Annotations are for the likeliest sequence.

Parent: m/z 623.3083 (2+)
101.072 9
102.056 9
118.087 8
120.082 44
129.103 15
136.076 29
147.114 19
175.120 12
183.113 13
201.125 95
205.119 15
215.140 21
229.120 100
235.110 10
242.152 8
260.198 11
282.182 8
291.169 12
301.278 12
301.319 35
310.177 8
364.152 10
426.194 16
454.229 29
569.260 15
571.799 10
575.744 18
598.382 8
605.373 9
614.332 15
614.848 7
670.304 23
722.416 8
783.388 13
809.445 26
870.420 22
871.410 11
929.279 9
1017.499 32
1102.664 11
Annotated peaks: y1 +K 147.114, y3 +GS 291.169, y4 +Y 454.229, y5 +D 569.260, y6 +T 670.304, y7 +L 783.388, y8 +S 870.420, y9 +F 1017.499, b2 +VE 229.120, y1-18 129.103, a2 201.125, internal LT 215.140, internal FS 235.110, internal EFS 364.152, immonium E 102.056, immonium F 120.082, immonium Y 136.076
Possible peptides:
  VEFSLTDYGSK, 99%
Calculated monoisotopic mass: 1244.5925 Da
Matched intensity: 63%
Backbone bonds with an ion: 8 of 10
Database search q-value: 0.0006
Protein match: Collagen alpha-3(VI) chain (COL6A3, P12111)
Residues: 2685-2695
Taxon: Homo sapiens
Neutral mass: 1244.602 Da
Order not shown by the fragments: V1-E2, G9-S10

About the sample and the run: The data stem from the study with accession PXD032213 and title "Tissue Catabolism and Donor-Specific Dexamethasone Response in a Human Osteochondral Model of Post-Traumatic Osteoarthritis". The sample comes from Homo sapiens. Sample conditions: material: explant culture medium; clinical group: normal (Collins grade 0-1); treatment: mechanical injury + TNF-alpha/IL-6/sIL-6R; dose: 60% strain impact; 25 ng/mL TNF-alpha + 50 ng/mL IL-6 + 250 ng/mL sIL-6R; time: pooled medium days 3-21; medium: low-glucose phenol red-free DMEM. The sample was digested using trypsin. Run on Q Exactive HF-X, fragmented with HCD.